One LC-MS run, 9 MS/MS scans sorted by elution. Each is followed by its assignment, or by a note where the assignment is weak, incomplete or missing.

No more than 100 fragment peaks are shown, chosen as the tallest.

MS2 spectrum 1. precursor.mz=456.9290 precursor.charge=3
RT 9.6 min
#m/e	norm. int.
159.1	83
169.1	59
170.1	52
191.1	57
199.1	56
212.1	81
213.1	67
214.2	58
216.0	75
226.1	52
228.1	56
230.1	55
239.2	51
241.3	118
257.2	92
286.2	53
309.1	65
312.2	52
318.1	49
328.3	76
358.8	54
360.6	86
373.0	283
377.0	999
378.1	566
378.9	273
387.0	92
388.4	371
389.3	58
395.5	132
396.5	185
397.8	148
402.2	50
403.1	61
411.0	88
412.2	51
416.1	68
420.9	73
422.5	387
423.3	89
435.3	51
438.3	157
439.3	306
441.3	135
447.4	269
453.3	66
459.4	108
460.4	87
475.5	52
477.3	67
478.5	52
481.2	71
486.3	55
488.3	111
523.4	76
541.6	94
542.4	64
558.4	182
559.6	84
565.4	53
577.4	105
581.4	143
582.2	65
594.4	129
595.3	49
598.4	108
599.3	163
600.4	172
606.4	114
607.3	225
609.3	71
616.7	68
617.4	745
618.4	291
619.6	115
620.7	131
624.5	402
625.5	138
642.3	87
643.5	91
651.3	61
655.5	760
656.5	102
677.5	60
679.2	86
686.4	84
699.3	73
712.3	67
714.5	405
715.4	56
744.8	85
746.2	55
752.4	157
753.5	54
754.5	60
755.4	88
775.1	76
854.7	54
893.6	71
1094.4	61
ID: KEETQ(deam)PPVALKK, 99%
Molecular formula: C61H105N15O20
Theoretical neutral mass: 1367.7660 Da
Precursor error: -0.6 ppm
Protein: SERPINE1 mRNA-binding protein 1 (Serbp1, Q6AXS5)
Explained peaks:
388.4	y3
459.4	y4
558.4	y5
655.5	y6
752.4	y7
377.0	y7^2
488.3	b4
617.4	b5
714.5	b6
257.2	y2-H2O
241.3	b2-NH3
599.3	b5-H2O
441.3	y8^2 or y4-H2O
389.3	y3+i
559.6	y5+i
618.4	b5+i
656.5	y6+i
715.4	b6+i
753.5	y7+i

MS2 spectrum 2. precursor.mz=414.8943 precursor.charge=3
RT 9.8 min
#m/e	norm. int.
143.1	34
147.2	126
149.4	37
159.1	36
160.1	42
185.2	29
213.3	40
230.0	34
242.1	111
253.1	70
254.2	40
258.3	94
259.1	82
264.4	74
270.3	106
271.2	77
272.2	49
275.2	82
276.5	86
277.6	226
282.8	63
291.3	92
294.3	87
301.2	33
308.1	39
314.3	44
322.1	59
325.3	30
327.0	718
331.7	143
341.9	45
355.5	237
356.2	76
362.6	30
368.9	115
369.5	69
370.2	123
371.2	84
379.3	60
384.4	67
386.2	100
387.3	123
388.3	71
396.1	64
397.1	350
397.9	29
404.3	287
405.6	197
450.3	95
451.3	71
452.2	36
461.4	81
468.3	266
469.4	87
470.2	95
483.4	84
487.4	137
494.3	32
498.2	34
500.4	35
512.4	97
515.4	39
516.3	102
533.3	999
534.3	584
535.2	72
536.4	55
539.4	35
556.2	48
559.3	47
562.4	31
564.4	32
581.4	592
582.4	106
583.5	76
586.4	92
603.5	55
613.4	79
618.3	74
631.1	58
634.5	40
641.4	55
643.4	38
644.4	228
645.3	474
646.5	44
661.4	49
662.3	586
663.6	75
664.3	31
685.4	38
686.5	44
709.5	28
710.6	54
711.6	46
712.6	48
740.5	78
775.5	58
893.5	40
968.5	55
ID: LRPTLQ(deam)EEQK, 90% / LRPTLQEEQ(deam)K, 10%
Molecular formula: C53H91N15O19
Theoretical neutral mass: 1241.6616 Da
Precursor error: -0.4 ppm
Protein: Caprin family member 2 (Caprin2, A0ABK0M449)
Explained peaks under the best match:
147.2	y1
275.2	y2
404.3	y3
533.3	y4
662.3	y5
331.7	y5^2
775.5	y6
487.4	y8^2
270.3	b2
468.3	b4
581.4	b5
291.3	b5^2
968.5	b8
386.2	y3-H2O
387.3	y3-NH3
516.3	y4-NH3
644.4	y5-H2O
645.3	y5-NH3
450.3	b4-H2O
469.4	b4+i
582.4	b5+i
646.5	y5-NH3+i

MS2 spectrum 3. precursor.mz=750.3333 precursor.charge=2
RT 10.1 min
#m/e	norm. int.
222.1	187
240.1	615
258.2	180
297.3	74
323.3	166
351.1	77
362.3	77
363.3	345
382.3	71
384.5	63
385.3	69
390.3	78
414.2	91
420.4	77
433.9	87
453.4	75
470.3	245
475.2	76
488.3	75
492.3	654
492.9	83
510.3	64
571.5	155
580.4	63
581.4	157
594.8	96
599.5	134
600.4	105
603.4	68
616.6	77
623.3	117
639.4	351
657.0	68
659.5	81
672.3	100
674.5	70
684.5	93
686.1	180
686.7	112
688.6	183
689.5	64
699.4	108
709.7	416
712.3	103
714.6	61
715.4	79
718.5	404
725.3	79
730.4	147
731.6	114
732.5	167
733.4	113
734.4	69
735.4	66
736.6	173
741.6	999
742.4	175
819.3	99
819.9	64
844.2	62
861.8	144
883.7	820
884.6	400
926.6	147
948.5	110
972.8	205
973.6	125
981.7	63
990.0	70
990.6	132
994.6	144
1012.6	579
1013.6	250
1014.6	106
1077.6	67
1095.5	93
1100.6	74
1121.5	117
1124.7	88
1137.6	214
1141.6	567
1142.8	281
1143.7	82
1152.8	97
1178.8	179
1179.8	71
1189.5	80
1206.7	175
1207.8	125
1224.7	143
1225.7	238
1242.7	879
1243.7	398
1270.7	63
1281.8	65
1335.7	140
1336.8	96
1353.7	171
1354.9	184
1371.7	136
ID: EKTEEMLM(ox)Q(deam)SEK, 95%
Molecular formula: C60H102N14O26S2
Theoretical neutral mass: 1498.6531 Da
Precursor error: -0.7 ppm
Protein: Caprin family member 2 (Caprin2, A0ABK0M449)
Explained peaks:
363.3	y3
492.3	y4
639.4	y5
883.7	y7
1012.6	y8
1141.6	y9
571.5	y9^2
1242.7	y10
686.1	y11^2
258.2	b2
488.3	b4
1137.6	b9
1224.7	b10
1353.7	b11
994.6	y8-H2O
470.3	b4-H2O
599.5	b5-H2O
730.4	b6-H2O
990.6	b8-H2O
1206.7	b10-H2O
1335.7	b11-H2O
741.6	p-H2O^2
884.6	y7+i
1013.6	y8+i
1142.8	y9+i
1207.8	b10-H2O+i
1243.7	y10+i
1336.8	b11-H2O+i

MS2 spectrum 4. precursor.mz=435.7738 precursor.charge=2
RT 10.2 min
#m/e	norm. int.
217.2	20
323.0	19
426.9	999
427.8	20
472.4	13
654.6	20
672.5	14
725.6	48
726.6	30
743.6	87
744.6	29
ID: no peptide assigned

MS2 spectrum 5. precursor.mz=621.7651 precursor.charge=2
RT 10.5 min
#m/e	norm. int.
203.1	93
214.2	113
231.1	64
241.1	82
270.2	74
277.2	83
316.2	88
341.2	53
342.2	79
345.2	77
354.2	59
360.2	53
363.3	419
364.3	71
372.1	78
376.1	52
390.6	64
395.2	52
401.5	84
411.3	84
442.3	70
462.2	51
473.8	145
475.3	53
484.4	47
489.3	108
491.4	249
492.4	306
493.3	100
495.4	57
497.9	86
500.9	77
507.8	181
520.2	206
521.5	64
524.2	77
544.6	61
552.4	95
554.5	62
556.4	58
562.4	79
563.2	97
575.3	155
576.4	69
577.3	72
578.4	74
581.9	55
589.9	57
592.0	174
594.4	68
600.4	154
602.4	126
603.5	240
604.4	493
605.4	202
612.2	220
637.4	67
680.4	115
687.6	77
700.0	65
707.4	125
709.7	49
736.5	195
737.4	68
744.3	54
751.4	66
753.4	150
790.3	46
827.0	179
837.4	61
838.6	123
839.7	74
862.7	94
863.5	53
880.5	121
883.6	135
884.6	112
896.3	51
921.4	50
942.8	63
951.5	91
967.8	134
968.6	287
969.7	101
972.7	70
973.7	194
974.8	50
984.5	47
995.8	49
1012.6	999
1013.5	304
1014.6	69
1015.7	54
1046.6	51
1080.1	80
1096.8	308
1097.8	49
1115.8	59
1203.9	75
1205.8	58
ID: TEEM(ox)LMQ(deam)SEK, 90% / TEEMLM(ox)Q(deam)SEK, 10%
Molecular formula: C49H83N11O22S2
Theoretical neutral mass: 1241.5156 Da
Precursor error: +0.1 ppm
Protein: Caprin family member 2 (Caprin2, A0ABK0M449)
Explained peaks under the best match:
363.3	y3
492.4	y4
736.5	y6
883.6	y7
1012.6	y8
360.2	b3
751.4	b6
880.5	b7
1096.8	b9
489.3	b4-H2O
602.4	b5-H2O
203.1	a2
364.3	y3+i
493.3	y4+i
737.4	y6+i
1013.5	y8+i
1097.8	b9+i

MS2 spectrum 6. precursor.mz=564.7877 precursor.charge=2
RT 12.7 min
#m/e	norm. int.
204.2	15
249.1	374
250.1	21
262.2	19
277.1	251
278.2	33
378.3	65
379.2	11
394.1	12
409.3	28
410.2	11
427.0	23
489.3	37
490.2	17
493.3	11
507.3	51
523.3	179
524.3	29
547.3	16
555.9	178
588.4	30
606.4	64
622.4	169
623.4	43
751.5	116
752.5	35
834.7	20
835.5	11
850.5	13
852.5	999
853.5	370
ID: unknown

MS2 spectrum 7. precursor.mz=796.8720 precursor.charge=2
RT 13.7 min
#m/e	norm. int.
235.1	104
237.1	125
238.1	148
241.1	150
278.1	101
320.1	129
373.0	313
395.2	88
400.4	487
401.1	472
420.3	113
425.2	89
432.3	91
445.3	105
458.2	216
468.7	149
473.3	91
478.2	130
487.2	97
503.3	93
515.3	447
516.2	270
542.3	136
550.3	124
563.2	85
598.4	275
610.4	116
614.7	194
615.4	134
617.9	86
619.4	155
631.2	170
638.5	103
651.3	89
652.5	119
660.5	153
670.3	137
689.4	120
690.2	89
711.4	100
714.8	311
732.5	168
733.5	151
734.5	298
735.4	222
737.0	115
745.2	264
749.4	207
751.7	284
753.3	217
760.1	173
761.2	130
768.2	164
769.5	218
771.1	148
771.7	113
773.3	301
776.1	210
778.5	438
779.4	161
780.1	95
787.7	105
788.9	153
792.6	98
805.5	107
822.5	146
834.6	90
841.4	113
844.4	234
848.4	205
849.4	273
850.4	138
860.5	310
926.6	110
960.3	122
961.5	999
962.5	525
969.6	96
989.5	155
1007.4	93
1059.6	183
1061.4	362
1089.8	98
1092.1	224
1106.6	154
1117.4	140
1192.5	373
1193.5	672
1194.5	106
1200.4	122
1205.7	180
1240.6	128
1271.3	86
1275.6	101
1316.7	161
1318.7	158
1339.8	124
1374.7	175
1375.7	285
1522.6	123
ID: AM(ox)GN(deam)LQIDFADPQR, 80% / AM(ox)GNLQ(deam)IDFADPQR, 15%
Protein: Guanine nucleotide-binding protein G(i) subunit alpha-2 (Gnai2, P04897)
Explained peaks under the best match:
400.4	y3
515.3	y4
848.4	y7
961.5	y8
1374.7	y12
745.2	b7
860.5	b8
1007.4	b9
1193.5	b11
373.0	b4-H2O
487.2	b5-NH3
615.4	b6-NH3
989.5	b9-H2O
962.5	y8+i
1194.5	b11+i

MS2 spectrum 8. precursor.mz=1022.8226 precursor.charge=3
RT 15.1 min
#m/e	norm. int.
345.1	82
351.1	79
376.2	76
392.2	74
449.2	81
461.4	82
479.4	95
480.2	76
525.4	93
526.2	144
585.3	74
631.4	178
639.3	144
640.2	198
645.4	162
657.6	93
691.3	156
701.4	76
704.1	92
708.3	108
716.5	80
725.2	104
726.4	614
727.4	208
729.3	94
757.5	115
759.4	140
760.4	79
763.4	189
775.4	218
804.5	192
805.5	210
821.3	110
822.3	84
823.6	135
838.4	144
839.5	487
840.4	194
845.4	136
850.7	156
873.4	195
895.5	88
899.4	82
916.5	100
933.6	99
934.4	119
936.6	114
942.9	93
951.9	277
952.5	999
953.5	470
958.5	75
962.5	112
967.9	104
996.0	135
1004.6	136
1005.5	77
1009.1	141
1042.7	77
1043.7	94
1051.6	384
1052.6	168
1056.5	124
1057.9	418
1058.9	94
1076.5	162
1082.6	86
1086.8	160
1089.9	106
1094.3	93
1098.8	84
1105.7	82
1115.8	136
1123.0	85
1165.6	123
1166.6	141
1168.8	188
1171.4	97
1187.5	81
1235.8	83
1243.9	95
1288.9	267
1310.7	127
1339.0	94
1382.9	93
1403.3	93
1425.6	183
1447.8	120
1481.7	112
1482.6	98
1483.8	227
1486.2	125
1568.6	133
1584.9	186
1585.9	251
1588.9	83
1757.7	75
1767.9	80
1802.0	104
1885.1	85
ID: VLYDAEISQIHQ(deam)SVTDTNVILSM(ox)DN(deam)SR, 65% / VLYDAEISQIHQSVTDTN(deam)VILSM(ox)DN(deam)SR, 25% / VLYDAEISQ(deam)IHQSVTDTNVILSM(ox)DN(deam)SR, 5%
Protein: Keratin, type II cytoskeletal 2 epidermal (KRT2, P35908)
Explained peaks under the best match:
639.3	y5
726.4	y6
839.5	y7
952.5	y8
1051.6	y9
1165.6	y10
899.4	y16^2
967.9	y17^2
1288.9	y23^2
376.2	b3
804.5	b7
1584.9	b14
1057.9	b19^2
1171.4	b21^2
1403.3	b25^2
1105.7	b20-H2O^2
727.4	y6+i
840.4	y7+i
953.5	y8+i
1052.6	y9+i

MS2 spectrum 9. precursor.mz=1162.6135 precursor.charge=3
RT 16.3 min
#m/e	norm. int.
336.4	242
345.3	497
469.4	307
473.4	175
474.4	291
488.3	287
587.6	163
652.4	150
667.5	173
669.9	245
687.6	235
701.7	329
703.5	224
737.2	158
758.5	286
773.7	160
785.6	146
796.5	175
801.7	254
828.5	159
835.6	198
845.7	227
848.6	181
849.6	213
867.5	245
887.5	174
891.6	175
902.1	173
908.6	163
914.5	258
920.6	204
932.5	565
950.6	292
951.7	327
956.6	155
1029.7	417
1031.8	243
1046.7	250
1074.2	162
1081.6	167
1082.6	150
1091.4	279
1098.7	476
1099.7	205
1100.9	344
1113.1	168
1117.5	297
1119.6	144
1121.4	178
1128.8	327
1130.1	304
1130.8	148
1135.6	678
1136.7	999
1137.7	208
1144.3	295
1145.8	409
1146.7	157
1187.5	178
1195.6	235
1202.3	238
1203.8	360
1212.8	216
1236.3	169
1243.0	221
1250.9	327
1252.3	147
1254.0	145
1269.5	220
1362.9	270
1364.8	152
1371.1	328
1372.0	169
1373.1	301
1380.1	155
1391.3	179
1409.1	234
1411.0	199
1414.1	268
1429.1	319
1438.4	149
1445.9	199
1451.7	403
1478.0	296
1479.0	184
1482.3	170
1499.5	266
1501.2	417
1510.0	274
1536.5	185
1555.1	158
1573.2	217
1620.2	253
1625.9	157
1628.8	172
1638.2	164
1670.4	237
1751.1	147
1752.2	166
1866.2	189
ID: TSNLAPGTLDQPIVFDLLLN(deam)NLGETFDLQLGR, 15% / TSN(deam)LAPGTLDQPIVFDLLLNNLGETFDLQLGR, 10% / TSNLAPGTLDQPIVFDLLLNN(deam)LGETFDLQLGR, 5% / TSNLAPGTLDQPIVFDLLLNNLGETFDLQLGR with an M+1 precursor, 5%
Explained peaks under the best match:
345.3	y3
473.4	y4
701.7	y6
848.6	y7
1135.6	y10
1362.9	y12
1478.0	y13
1373.1	y24^2
1451.7	y26^2
1098.7	b11
1195.6	b12
1555.1	b15
835.6	b16^2
1269.5	b24^2
469.4	b5-H2O
1099.7	b11+i
1479.0	y13+i

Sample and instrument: The specimen is from Rattus norvegicus. The study looks for proteins that associate with the RNA-binding protein RNG140 (caprin2), which is involved in translational regulation. CHO cells stably expressing GFP or RNG140-GFP were immunoprecipitated with anti-GFP, and the co-precipitated proteins were identified by mass spectrometry. Recorded for this sample: strain: CHO; material: cells; genotype: stable expression of RNG140-GFP; treatment: anti-GFP immunoprecipitation; extract: immunoprecipitate, in-gel trypsin digest. Cleavage enzyme: trypsin. Mass spectrometer used: LTQ Orbitrap Elite. Fragments were measured at unit resolution, so match them within 0.5 m/z.